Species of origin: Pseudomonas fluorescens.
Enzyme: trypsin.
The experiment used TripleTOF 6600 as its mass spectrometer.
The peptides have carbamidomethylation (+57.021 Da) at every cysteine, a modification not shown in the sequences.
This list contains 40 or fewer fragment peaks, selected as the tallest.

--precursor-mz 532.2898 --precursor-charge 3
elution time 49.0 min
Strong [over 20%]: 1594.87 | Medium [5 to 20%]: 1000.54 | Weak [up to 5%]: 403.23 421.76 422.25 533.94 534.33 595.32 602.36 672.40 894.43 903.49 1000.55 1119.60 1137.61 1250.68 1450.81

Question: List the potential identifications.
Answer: GSSLLHPSDVAKVER
Est. probability: 0.99
Runners-up: nothing close

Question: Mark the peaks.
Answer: 403.23: y3 | 602.36: y5 | 903.49: y8 | 1000.54: y9 | 1137.61: y10 | 1250.68: y11 | 1450.81: y13 | 595.32: b6 | 894.43: b9 | 1119.60: y10-H2O

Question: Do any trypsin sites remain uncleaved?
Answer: 1 in total, after K12.